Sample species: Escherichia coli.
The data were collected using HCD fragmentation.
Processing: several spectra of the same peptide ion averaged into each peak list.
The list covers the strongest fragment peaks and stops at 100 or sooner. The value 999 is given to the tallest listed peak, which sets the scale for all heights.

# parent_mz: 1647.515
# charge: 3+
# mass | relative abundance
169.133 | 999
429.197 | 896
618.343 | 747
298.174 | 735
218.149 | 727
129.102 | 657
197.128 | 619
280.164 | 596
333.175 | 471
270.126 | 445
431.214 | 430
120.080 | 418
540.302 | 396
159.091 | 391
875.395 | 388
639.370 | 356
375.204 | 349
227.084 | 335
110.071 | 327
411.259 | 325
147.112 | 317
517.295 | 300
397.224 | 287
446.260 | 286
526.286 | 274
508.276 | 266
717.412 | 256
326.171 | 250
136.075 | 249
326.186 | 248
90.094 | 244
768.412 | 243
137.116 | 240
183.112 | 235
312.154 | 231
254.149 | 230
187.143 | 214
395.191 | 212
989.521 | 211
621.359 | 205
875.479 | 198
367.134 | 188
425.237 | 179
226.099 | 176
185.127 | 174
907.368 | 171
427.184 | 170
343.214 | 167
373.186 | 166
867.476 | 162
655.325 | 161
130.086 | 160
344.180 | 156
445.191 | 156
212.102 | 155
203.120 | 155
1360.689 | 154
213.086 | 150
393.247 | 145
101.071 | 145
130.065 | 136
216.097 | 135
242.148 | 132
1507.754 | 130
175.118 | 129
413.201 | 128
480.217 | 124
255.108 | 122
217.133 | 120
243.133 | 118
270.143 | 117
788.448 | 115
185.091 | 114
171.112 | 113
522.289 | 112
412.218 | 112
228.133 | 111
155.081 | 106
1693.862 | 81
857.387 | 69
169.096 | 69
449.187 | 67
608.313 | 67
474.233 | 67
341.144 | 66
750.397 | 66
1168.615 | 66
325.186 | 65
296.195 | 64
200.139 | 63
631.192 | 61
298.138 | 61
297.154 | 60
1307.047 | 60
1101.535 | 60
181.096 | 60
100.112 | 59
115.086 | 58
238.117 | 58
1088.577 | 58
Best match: LDPVTLEVTQAIHNDLKPFGATINN[Deamidated]TTQTLWFGNTVNSAVTAIDAK (outside chance); LDPVTLEVTQAIHNDLKPFGATIN[Deamidated]NTTQTLWFGNTVNSAVTAIDAK (outside chance); LDPVTLEVTQAIHN[Deamidated]DLKPFGATINNTTQTLWFGNTVNSAVTAIDAK (outside chance)
Protein: Uncharacterized protein YncE (yncE, P76116)
Annotated peaks (first sequence): y6 618.343, a3 298.174, y2 218.149, y1-H2O 129.102, y3 333.175, immonium F 120.080, int. PVTLE 540.302, immonium W 159.091, b6 639.370, immonium H 110.071, int. PVTL 411.259, y1 147.112, y5 517.295, y4 446.260, b5 526.286, b5-H2O 508.276, y7 717.412, b3 326.171, b7 768.412, int. DPV 312.154, y10 989.521, b6-H2O 621.359, y9 875.479, int. HND 367.134, b4 425.237, int. PFGA 373.186, b8 867.476, y1-NH3 130.086, int. TLE 344.180, y14 1360.689, immonium Q 101.071, y15 1507.754, int. DPVT 413.201, int. IHND 480.217, y8 788.448, y16 1693.862, int. PFGAT 474.233, b7-H2O 750.397, y2-H2O 200.139, y11 1088.577